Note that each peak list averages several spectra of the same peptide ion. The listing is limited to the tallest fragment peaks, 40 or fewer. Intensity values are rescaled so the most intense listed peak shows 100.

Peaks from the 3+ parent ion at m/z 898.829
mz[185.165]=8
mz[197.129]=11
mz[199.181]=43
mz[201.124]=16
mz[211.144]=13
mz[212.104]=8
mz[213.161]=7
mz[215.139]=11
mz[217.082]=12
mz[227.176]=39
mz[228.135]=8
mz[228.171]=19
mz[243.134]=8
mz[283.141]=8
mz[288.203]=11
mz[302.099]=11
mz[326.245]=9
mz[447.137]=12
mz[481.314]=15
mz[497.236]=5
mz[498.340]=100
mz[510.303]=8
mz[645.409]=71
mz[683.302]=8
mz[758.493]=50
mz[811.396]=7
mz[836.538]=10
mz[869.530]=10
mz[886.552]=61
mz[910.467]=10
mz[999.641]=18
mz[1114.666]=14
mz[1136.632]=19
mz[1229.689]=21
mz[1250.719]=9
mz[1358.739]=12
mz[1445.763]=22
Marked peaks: 288.20 -> y2+, 498.34 -> y4+, 645.41 -> y5+, 758.49 -> y6+, 886.55 -> y7+, 999.64 -> y8+, 1114.67 -> y9+, 1229.69 -> y10+, 1358.74 -> y11+, 1445.76 -> y12+, 227.18 -> b2+, 326.25 -> b3+, 1136.63 -> b11+, 481.31 -> y4-NH3+, 869.53 -> y7-NH3+, 199.18 -> a2+, 185.17 -> int(IV-CO), 201.12 -> int(LS), 211.14 -> int(PL), 212.10 -> int(PN), 213.16 -> int(IV), 215.14 -> int(EL-CO), 217.08 -> int(SE), 228.17 -> int(VK), 243.13 -> int(EL), 283.14 -> int(PNA), 302.10 -> int(N[Deamidated]GE), 447.14 -> int(SEDD), 497.24 -> int(PNAVN[Deamidated])
Proposed peptide: LIVKPNAVN[Deamidated]GELSEDDIQLFPLLR (low) / LIVKPN[Deamidated]AVNGELSEDDIQLFPLLR (low)
Too few site-determining ions to place the modification firmly.
From protein: Glutaredoxin 2 (grxB, P0AC59)
Organism: Escherichia coli

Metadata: The sample was taken from Escherichia coli. MS2 fragmentation method: HCD.